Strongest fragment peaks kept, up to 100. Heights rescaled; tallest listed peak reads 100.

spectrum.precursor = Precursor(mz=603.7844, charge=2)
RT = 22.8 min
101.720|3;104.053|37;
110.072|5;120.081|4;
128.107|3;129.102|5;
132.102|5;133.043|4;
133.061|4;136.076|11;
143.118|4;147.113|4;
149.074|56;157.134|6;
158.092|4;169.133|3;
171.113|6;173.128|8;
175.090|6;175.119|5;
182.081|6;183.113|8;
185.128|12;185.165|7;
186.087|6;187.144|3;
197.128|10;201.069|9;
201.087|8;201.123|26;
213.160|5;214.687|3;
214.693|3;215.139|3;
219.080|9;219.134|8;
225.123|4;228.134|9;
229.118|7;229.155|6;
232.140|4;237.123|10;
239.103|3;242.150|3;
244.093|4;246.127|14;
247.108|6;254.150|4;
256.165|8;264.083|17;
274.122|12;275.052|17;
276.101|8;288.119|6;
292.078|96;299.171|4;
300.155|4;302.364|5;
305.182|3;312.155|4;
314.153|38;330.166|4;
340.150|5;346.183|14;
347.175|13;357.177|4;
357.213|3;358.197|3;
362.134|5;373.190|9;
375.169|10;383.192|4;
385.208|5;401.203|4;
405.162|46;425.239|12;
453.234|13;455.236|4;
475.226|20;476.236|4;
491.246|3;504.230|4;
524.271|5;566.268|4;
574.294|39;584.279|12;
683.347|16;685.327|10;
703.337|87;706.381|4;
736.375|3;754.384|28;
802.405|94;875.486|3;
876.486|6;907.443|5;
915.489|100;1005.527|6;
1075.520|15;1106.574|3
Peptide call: MC(cam)LVEVENGR
Assignment confidence: 99%
Modifications: carbamidomethylation on C2
Formula: C48H83N15O17S2
Mass error: +0.8 ppm
Explained intensity: 56%
Backbone bonds with an ion: 9 of 9
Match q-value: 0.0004
Precursor neutral mass: 1205.554 Da
Stretches of unproven order: none
Ion assignments: y8 (915.49) | b2 (292.08) | y7 (802.41) | y6 (703.34) | b3 (405.16) | y5 (574.29) | immonium M (104.05) | int. VE-CO (201.12) | y4 (475.23) | a2 (264.08) | y9 (1075.52) | y3 (346.18) | int. C(cam)L-CO (246.13) | int. C(cam)L (274.12) | y6-H2O (685.33) | int. C(cam)LV (373.19) | int. VE (229.12) | int. LV-CO (185.17) | y1 (175.12) | int. LV (213.16) | y2 (232.14) | b4 (504.23) | a4 (476.24) | immonium C(cam) (133.04) | int. EN (244.09) | y1-NH3 (158.09)

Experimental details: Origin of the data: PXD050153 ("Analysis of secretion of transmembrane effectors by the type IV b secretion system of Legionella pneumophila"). The sample was prepared from Legionella pneumophila. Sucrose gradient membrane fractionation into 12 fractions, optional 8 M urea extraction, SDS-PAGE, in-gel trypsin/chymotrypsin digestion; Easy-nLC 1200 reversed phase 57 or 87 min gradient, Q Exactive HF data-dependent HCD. The protein sample was treated with trypsin for digestion. Note that fragmentation was by HCD.